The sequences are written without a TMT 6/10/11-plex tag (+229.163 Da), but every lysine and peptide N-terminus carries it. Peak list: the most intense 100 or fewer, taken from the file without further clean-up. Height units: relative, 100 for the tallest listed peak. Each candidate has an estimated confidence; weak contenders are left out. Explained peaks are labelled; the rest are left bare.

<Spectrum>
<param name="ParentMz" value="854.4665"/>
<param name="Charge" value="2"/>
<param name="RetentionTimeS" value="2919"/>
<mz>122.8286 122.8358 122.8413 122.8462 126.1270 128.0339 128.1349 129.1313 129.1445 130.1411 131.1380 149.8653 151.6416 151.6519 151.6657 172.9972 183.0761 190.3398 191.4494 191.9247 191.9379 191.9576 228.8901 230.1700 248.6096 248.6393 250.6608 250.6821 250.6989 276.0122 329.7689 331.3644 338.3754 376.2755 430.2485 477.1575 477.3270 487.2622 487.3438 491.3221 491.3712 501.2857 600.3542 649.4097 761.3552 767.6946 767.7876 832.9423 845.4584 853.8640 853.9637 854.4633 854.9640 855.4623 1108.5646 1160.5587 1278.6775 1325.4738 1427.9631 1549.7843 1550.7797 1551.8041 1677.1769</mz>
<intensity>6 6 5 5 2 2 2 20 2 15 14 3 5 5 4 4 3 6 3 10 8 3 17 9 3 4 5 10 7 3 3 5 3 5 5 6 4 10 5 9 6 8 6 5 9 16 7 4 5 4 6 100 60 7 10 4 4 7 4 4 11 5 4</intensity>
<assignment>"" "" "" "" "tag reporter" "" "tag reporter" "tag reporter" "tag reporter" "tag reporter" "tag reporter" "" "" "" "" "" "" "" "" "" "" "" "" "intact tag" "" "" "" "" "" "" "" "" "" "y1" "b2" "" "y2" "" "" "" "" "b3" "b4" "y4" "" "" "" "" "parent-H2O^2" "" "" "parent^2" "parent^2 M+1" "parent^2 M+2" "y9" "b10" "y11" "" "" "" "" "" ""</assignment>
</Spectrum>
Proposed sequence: AEAVGGTDETATK
Confidence: secure
Mods: only the fixed ones
Chemical formula: C66[13C]8H124N16[15N]2O27
Calculated monoisotopic mass: 1706.9092 Da
Error: +5.4 ppm
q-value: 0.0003
Measured neutral mass: 1706.918 Da
Order taken from the database: A1-E2, G5-E9

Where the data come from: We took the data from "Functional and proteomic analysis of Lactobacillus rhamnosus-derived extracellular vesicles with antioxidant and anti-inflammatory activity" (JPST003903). Taxonomy: Lacticaseibacillus rhamnosus. Sample details: strain: BS-Pro-8 (KCTC 15876BP); material: bacterial vesicles (extracellular vesicles and cell-derived vesicles, pooled); method: TMT 6-plex, nano-LC C18, Orbitrap Exploris 480; tmt channels: extracellular vesicles and cell-derived vesicles. Proteins were proteolysed with trypsin. Fragmented using HCD.